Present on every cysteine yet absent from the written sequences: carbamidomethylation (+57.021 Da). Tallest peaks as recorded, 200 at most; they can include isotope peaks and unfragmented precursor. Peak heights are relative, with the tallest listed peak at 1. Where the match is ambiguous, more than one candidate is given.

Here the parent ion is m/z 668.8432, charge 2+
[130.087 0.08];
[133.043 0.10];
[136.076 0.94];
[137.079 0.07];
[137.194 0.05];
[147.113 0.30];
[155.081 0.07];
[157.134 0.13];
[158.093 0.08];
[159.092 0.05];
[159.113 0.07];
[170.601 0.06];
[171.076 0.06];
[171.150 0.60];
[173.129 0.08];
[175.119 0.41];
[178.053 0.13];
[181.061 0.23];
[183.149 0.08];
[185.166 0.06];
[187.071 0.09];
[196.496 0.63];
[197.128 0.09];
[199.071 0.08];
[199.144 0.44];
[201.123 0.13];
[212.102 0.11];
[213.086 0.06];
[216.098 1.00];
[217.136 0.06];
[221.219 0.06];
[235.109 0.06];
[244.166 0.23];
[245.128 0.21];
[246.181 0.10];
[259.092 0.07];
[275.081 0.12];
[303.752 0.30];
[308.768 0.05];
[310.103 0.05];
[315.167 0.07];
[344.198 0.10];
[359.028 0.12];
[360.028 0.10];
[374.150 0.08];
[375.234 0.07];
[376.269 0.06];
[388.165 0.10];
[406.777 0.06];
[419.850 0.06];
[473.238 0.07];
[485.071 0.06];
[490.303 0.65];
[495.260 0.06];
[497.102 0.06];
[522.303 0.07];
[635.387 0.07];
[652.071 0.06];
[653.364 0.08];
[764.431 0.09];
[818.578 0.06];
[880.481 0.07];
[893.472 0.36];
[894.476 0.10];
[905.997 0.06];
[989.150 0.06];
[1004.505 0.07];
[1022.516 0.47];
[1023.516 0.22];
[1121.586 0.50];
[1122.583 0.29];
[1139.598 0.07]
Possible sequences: {"SQVEEELFSLR": "high"}
Modified residues: none | Monoisotopic mass: 1335.6670 Da | Mass error: +3.6 ppm | Explained intensity: 33% | Backbone bonds with an ion: 8 of 10 | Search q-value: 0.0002 | Source protein: Plectin (PLEC, A0A9L0RSR0)
Ion assignments: 158.093 y1-NH3; 175.119 y1; 199.071 b2-NH3; 216.098 b2; 315.167 b3; 375.234 y3; 522.303 y4; 635.387 y5; 764.431 y6; 893.472 y7; 894.476 y7 isotope; 1004.505 y8-H2O; 1022.516 y8; 1023.516 y8 isotope; 1121.586 y9; 1122.583 y9 isotope

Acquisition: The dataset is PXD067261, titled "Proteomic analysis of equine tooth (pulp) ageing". The sample under study is from Equus caballus. The sample: material: dental pulp of cheek tooth; extract: guanidine hydrochloride extract. Proteolysis: trypsin. Which instrument? Q Exactive HF.